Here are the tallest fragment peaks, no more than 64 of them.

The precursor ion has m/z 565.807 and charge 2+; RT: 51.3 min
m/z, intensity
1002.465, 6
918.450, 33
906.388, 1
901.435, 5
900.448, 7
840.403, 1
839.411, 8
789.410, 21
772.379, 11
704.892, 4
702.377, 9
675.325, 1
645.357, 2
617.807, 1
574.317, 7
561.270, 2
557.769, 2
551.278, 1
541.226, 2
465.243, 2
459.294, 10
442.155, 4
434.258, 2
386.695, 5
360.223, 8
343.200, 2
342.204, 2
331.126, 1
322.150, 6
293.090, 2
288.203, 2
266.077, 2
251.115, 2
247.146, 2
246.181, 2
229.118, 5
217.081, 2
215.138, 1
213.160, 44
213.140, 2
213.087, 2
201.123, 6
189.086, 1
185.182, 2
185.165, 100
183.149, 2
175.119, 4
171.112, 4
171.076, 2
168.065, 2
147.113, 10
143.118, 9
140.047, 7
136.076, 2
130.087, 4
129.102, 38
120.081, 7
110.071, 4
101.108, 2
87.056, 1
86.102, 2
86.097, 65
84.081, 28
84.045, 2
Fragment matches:
147.113	y1 +K
246.181	y2 +V
360.223	y3 +N
459.294	y4 +V
574.317	y5 +D
645.357	y6 +A
702.377	y7 +G
789.410	y8 +S
918.450	y9 +E
213.160	b2 +LV
342.204	b3 +E
129.102	y1-H2O
130.087	y1-NH3
343.200	y3-NH3
772.379	y8-NH3
386.695	y8-NH3^2
900.448	y9-H2O
185.165	a2
189.086	int(ES-CO)
201.123	int(VE-CO)
217.081	int(ES)
229.118	int(VE)
331.126	int(SGAD)
84.045	imm. E-H2O
84.081	imm. K-NH3
86.097	imm. L/I
87.056	imm. N
101.108	imm. K
Candidate sequences:
* LVESGADVNVK, 0.99
Calculated monoisotopic mass: 1129.5979 Da | Matched intensity: 79% | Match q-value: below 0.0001 | Source protein: Myotrophin (NEMVEDRAFT_v1g241764, A7RZH7) | Residues: 54-64 | Organism: Nematostella vectensis

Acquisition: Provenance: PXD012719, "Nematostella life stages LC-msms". The sample analysed here came from Nematostella vectensis. The digest was prepared with trypsin. The spectra come from Q Exactive, and fragmentation was by HCD.